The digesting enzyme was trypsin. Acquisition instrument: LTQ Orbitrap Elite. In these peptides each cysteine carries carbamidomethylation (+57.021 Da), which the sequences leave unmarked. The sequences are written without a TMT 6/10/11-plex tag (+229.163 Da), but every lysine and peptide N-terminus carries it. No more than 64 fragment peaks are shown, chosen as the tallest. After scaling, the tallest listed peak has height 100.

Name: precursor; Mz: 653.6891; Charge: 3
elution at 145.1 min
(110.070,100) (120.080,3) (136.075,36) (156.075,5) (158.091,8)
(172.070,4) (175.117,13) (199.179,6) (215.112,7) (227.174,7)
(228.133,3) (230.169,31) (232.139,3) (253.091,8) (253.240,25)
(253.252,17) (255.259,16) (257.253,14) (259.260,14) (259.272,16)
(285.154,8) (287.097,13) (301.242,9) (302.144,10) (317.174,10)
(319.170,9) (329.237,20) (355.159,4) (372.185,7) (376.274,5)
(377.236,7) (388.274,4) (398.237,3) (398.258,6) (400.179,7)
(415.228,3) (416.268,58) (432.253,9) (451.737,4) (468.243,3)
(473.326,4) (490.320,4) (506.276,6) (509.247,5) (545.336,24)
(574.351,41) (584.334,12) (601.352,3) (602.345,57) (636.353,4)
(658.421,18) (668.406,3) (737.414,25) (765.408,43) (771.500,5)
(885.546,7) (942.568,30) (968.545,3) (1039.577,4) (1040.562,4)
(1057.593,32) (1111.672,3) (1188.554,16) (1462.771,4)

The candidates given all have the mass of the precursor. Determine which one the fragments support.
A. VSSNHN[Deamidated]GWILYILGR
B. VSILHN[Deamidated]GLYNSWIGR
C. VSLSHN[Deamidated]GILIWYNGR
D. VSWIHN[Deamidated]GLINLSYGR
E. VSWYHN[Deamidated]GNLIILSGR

E, peptide VSWYHN[Deamidated]GNLIILSGR.

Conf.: almost certain
Identified fragments: y1 +R at 175.117 | y2 +G at 232.139 | y3 +S at 319.170 | y4 +L at 432.253 | y5 +I at 545.336 | y6 +I at 658.421 | y7 +L at 771.500 | y8 +N at 885.546 | y9 +G at 942.568 | y10 +N[Deamidated] at 1057.593 | b1 +V at 329.237 | b2 +S at 416.268 | b3 +W at 602.345 | b4 +Y at 765.408 | b5^2 +H at 451.737 | b6^2 +N[Deamidated] at 509.247 | b8 +GN at 1188.554 | y1-NH3 at 158.091 | y2-NH3 at 215.112 | y3-NH3 at 302.144 | y4-NH3 at 415.228 | y10-H2O at 1039.577 | y10-NH3 at 1040.562 | b2-H2O at 398.258 | b3-H2O at 584.334 | a1 at 301.242 | a2 at 388.274 | a3 at 574.351 | a4 at 737.414 | internal-GN at 172.070 | internal-LI-CO at 199.179 | internal-LI at 227.174 | internal-NL at 228.133 | internal-HN[Deamidated] at 253.091 | internal-GNL at 285.154 | internal-N[Deamidated]GN at 287.097 | internal-GNLI at 398.237 | internal-N[Deamidated]GNL at 400.179 | Imm-H at 110.070 | Imm-Y at 136.075 | whole tag at 230.169